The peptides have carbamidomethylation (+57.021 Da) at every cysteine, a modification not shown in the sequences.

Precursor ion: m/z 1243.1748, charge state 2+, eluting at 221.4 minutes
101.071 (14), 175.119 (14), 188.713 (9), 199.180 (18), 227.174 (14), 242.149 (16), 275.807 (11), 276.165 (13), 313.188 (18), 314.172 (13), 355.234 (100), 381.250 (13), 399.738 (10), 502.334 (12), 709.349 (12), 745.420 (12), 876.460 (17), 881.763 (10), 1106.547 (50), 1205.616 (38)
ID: LIQLAEGNLNTLVTEMNELLTR
Assignment confidence: 90%
Modifications: none | Elemental formula: C107H185N29O36S | Theoretical neutral mass: 2484.3258 Da | Precursor mass error: +3.7 ppm | Bonds covered: 9 of 21 | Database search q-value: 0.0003 | Organism: Homo sapiens | Neutral mass: 2484.335 Da | Residues the ladder does not order: L4-L12, T14-E15, N17-E18
Explained peaks: 175.12: y1+ | 276.17: y2+ | 502.33: y4+ | 745.42: y6+ | 876.46: y7+ | 1106.55: y9+ | 1205.62: y10+ | 227.17: b2+ | 355.23: b3+ | 199.18: a2+ | 242.15: internal-IQ | 313.19: internal-QLA | 314.17: internal-LAE | 101.07: imm Q

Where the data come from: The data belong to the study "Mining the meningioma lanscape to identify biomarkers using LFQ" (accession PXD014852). Taxonomy: Homo sapiens. Conditions of this sample: material: brain tumor tissue; clinical group: meningioma. Enzyme: trypsin. Instrument = Q Exactive; fragmentation = HCD.